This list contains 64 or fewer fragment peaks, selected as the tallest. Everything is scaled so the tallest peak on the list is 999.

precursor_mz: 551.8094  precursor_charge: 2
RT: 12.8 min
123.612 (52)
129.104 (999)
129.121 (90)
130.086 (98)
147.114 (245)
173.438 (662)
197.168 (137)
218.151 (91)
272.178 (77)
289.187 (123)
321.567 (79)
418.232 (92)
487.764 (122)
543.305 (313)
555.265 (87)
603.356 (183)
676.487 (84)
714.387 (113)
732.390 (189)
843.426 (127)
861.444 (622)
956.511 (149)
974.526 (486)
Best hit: KLEEGKEAAK
Assignment confidence: 90%
Other possibilities: KIEEGKEAAK (10%)
Calculated monoisotopic mass: 1101.6030 Da; Matched intensity: 76%; Cleavages seen: 8 of 9; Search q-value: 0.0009; Protein match: Uncharacterized protein (HMPREF0397_0092, D5RA57); Position in protein: 150-159; Organism: Fusobacterium nucleatum; Stretches of unproven order: G5-K6
Peak labels for the first candidate:
123.612 (52) (?)
129.104 (999) (y1-H2O)
129.121 (90) (?)
130.086 (98) (y1-NH3)
147.114 (245) (y1)
173.438 (662) (?)
197.168 (137) (?)
218.151 (91) (y2)
272.178 (77) (?)
289.187 (123) (y3)
321.567 (79) (?)
418.232 (92) (y4)
487.764 (122) (y9^2)
543.305 (313) (parent-NH3^2)
555.265 (87) (?)
603.356 (183) (y6)
676.487 (84) (?)
714.387 (113) (y7-H2O)
732.390 (189) (y7)
843.426 (127) (y8-H2O)
861.444 (622) (y8)
956.511 (149) (b9)
974.526 (486) (y9)

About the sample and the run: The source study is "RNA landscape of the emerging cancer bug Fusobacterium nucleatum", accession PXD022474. Source organism: Fusobacterium nucleatum subsp. nucleatum ATCC 23726. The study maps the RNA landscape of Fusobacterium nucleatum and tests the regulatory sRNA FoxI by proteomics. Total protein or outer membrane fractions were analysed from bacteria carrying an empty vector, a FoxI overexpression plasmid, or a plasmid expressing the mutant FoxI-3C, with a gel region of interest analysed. Experimental condition: strain: ATCC 23726. The digesting enzyme was trypsin. Instrument = Orbitrap Fusion; fragmentation = HCD.